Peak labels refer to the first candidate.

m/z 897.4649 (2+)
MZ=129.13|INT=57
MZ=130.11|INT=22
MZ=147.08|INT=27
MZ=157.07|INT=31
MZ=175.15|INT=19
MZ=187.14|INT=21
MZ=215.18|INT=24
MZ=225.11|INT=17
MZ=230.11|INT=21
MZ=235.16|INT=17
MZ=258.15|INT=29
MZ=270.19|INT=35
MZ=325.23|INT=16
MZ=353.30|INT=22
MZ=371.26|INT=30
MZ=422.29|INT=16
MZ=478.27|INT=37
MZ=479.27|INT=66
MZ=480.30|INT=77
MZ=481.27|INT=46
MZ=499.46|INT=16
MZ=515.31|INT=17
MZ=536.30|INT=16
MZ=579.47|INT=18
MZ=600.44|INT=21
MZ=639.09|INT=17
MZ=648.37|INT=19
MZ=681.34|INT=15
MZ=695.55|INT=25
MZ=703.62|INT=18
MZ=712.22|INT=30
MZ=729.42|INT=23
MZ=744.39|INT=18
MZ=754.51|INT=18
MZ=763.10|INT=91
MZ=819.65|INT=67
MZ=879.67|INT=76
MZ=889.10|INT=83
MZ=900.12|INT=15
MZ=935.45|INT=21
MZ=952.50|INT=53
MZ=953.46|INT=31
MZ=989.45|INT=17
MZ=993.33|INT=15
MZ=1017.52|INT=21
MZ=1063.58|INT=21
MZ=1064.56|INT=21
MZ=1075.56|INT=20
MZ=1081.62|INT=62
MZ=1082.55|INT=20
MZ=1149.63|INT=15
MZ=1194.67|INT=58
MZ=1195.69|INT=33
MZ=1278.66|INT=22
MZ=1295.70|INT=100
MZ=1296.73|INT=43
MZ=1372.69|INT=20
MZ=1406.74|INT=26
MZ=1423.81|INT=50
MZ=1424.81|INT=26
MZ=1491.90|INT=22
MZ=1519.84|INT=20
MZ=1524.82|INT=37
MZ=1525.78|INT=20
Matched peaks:
mz,ion
1295.70,y10
763.10,y12^2
819.65,y13^2
1081.62,y8
1194.67,y9
129.13,a2
952.50,y7
1423.81,y11
1296.73,y10 iso1
1524.82,y12
270.19,b3
1195.69,y9 iso1
157.07,b2
953.46,y7 iso1
371.26,b4
258.15,y2-17
147.08,y1
1424.81,y11 iso1
1406.74,y11-17
353.30,b4-18
1278.66,y10-17
600.44,b6
935.45,y7-17
1064.56,y8-17
1063.58,y8-18
1525.78,y12 iso1
1372.69,b12
1082.55,y8 iso1
1519.84,b13
648.37,y5-17 or y10^2
536.30,y4
499.46,b5
422.29,y3
Sequence: GVLTQTLEMRENFQK, probability 99%
PTMs: none
Formula: C77H128N22O25S
Matched intensity: 57%
Cleavages seen: 11 of 14
Protein match: DNA topoisomerase 2-binding protein 1 (TOPBP1, Q92547)
Position in protein: 1059-1073
Organism: Homo sapiens
Precursor neutral mass: 1792.915 Da

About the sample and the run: Material from Homo sapiens was analysed. Conditions of this sample: strain: HEK293T; material: cells; extract: GFP-Trap immunoprecipitate, on-bead tryptic digest. The digesting enzyme was trypsin. Recorded with HCD fragmentation (instrument: Orbitrap Fusion). Fragments were measured at unit resolution, so match them within 0.5 m/z.